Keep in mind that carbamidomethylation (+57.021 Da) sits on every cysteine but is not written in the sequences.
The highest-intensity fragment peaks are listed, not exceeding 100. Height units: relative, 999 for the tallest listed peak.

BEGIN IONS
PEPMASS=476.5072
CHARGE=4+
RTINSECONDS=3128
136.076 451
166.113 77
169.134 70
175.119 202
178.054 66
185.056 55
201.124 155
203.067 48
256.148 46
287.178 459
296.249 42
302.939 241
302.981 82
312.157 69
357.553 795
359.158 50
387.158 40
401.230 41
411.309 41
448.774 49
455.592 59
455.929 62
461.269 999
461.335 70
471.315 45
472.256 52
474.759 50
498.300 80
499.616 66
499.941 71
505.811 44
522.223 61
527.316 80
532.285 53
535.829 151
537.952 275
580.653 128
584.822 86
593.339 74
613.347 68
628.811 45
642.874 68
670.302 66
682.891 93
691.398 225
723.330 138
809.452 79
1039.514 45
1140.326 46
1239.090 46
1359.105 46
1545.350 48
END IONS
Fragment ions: 175.119 y1 +R | 166.113 y2^2+ +R | 287.178 y4^2+ +IE | 401.230 y6^2+ +LD | 535.829 y8^2+ +LR | 357.553 y8^3+ | 593.339 y9^2+ +D | 642.874 y10^2+ +V | 691.398 y11^2+ +P | 461.269 y11^3+ | 499.616 y12^3+ +D | 537.952 y13^3+ +D | 580.653 y14^3+ +K | 522.223 b4 | 527.316 y8-NH3^2+ | 584.822 y9-NH3^2+ | 682.891 y11-NH3^2+ | 472.256 precursor-NH3^4+ | 312.157 internal-DPV | 359.158 internal-KDD | 498.300 internal-DLRL | 136.076 imm. Y
Peptide: YKDDPVDLRLDIERR
P(correct): 0.99
Chemical formula: C82H135N25O27; Precursor error: +2.0 ppm; Explained intensity: 69%; Bond coverage: 11 of 14; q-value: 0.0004; Protein: Thyroid hormone receptor-associated protein 3 (THRAP3, Q9Y2W1); Location: 710-724; Taxon: Homo sapiens; Precursor neutral mass: 1902.000 Da; Order taken from the database: L8-R9, L10-D11, I12-E13

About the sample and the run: The sample analysed here came from Homo sapiens. The sample: strain: HEK293; material: cells; extract: FLAG immunoprecipitation. The enzyme used for digestion was trypsin. MS2 spectra: HCD, acquired on Q Exactive HF.